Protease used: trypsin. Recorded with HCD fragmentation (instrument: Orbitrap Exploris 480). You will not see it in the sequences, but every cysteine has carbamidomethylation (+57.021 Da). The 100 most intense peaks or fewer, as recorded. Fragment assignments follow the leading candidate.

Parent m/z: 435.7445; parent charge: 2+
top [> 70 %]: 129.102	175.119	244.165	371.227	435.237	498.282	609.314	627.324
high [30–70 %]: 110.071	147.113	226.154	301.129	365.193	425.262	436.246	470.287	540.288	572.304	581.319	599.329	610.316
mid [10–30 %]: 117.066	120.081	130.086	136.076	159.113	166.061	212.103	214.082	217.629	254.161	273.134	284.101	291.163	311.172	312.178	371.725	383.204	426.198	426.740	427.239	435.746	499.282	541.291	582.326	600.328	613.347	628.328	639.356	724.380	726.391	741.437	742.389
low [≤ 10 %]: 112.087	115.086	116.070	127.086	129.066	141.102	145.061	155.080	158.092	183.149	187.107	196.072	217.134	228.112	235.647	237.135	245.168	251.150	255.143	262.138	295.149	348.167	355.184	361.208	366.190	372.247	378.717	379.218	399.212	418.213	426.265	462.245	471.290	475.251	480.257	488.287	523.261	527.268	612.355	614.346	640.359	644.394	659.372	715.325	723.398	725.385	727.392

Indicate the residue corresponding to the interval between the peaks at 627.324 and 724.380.
For a gap of 97.056, the match is proline (P), with residue mass 97.053.

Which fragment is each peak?
| m/z | ion |
|---|---|
| 147.113 | y1 |
| 244.165 | y2 |
| 488.287 | y4 |
| 644.394 | y5 |
| 741.437 | y6 |
| 371.227 | y6 2+ |
| 383.204 | b3 |
| 480.257 | b4 |
| 627.324 | b5 |
| 724.380 | b6 |
| 129.102 | y1-H2O |
| 130.086 | y1-NH3 |
| 226.154 | y2-H2O |
| 365.193 | b3-H2O |
| 462.245 | b4-H2O |
| 609.314 | b5-H2O |
| 599.329 | a5 |
| 426.740 | p-H2O 2+ |
| 435.746 | p 2+ |
| 498.282 | PRPF internal |
| 112.087 | imm R-NH3 |
| 120.081 | imm F |
| 245.168 | y2 isotope |
| 371.725 | y6 2+ isotope |
| 427.239 | p-H2O 2+ isotope |
| 499.282 | PRPF internal isotope |
| 600.328 | a5 isotope |
| 610.316 | b5-H2O isotope |
| 628.328 | b5 isotope |
| 725.385 | b6 isotope |

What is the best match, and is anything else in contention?
EPRPFPK
Assignment confidence: 99%
Close rivals: none

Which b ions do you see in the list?
b3, b4, b5 and b6.

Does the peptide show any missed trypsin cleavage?
It has none.

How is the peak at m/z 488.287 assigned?
The signal at m/z 488.287 is annotated y4: the last 4 residues (PFPK), charge 1+.

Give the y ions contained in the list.
y1, y2, y4, y5 and y6.